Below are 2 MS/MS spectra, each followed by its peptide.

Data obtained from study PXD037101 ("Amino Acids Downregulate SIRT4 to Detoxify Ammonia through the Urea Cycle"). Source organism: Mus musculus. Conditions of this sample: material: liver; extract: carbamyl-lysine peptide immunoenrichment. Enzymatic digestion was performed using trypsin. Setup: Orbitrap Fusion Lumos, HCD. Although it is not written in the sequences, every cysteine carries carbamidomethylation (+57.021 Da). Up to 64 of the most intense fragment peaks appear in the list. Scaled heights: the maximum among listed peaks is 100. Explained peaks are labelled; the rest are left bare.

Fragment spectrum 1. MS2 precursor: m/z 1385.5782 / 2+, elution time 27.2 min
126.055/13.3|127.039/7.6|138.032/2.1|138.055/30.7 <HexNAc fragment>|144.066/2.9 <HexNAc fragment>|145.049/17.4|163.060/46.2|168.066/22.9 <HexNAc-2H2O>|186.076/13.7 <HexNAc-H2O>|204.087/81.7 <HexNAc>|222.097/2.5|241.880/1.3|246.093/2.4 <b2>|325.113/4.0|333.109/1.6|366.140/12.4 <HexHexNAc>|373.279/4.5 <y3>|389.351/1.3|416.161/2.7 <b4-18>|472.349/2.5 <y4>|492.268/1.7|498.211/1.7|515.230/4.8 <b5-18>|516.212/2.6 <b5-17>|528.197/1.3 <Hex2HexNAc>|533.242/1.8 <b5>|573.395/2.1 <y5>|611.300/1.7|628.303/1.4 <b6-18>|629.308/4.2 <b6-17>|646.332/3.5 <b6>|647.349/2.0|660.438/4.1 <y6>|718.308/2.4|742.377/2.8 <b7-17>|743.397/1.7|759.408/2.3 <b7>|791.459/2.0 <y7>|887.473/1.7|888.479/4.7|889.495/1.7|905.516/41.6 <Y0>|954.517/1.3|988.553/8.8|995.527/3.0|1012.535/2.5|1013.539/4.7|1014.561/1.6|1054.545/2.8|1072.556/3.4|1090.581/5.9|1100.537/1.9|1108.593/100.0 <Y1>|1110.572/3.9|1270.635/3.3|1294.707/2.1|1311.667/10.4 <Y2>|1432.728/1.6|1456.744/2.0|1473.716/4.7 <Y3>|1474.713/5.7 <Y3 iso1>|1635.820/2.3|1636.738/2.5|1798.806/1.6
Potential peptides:
  N[+1864.6342]MSTVLLK, 0.90
Chemical formula: C109H188N12O67S; Neutral mass: 2769.142 Da; Stretches of unproven order: none

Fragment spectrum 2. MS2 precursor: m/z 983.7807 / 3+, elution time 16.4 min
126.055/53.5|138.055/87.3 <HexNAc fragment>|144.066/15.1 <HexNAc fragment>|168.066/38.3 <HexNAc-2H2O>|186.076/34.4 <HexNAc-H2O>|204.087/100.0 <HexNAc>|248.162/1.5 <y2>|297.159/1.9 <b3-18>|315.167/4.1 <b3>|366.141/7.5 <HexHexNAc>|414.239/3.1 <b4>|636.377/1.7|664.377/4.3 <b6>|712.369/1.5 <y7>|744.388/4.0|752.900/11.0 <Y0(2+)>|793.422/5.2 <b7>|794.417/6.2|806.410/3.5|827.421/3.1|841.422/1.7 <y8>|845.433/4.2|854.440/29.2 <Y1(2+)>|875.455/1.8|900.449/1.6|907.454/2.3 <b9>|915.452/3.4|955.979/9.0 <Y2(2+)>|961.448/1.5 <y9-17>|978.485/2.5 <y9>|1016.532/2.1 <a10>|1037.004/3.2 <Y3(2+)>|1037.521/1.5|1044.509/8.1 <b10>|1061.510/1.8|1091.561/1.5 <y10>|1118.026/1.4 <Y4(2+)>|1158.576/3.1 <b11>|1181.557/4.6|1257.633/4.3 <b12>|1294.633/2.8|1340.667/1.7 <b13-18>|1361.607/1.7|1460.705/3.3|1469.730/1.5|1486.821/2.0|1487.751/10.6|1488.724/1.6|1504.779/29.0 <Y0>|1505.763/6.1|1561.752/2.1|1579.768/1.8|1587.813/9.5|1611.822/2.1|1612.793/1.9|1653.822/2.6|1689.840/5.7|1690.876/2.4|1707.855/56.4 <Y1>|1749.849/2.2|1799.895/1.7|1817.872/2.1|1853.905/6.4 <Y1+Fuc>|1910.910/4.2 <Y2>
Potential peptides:
  VSQVLHEGGHN[+1444.5339]VTK, 0.90
Chemical formula: C120H197N25O60; Neutral mass: 2948.320 Da; Stretches of unproven order: V1-Q3, T13-K14